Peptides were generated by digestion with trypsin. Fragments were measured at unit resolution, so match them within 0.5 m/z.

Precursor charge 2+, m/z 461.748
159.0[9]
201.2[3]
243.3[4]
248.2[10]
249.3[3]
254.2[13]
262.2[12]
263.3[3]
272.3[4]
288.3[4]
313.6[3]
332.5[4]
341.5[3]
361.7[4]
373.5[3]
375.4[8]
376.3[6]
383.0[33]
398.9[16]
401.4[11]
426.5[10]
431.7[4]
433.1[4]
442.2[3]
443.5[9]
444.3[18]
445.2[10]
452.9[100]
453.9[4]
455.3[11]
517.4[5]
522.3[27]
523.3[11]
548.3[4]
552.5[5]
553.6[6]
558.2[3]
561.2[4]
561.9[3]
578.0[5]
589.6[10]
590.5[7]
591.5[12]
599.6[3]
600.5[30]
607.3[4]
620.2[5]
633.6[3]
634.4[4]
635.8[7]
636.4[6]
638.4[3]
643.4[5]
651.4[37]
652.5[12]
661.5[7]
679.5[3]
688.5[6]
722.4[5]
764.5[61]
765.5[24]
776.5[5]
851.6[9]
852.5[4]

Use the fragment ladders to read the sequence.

From precursor m/z 461.748 and charge 2+, the neutral mass comes to 921.481 Da.

y series, read from the C-terminus, starting from water plus a proton (19.018):
y2 262.2: +243.2 = possibly D + K/Q, or E + N, or G + W, or R + S (order not shown)
y3 375.4: +113.2 = L/I
y4 522.3: +146.9 = F
y5 651.4: +129.1 = E
y6 764.5: +113.1 = L/I
y7 851.6: +87.1 = S
Step from the last y ion to MH+: 70.9 = A

b series from the N-terminal end, starting value H+ (1.007):
b2 159.0: +158.0 = possibly A + S, or G + T (order not shown)
b3 272.3: +113.3 = L/I
b4 401.4: +129.1 = E
b5 548.3: +146.9 = F
b6 661.5: +113.2 = L/I
b7 776.5: +115.0 = D
Spacing between the final b ion and MH+ minus water: 128.0 = K/Q

The peptide comes out as ASLEFLDK, calculated mass 921.481 Da. The ladders do not distinguish L from I or K from Q.

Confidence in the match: 99%
Fragment annotation: 159.0 b2+, 254.2 b3-H2O+, 262.2 y2+, 272.3 b3+, 375.4 y3+, 383.0 y6++, 401.4 b4+, 426.5 y7++, 452.9 parent-H2O++, 522.3 y4+, 523.3 y4+ isotope, 548.3 b5+, 634.4 y5-NH3+, 643.4 b6-H2O+, 651.4 y5+, 652.5 y5+ isotope, 661.5 b6+, 764.5 y6+, 765.5 y6+ isotope, 776.5 b7+, 851.6 y7+, 852.5 y7+ isotope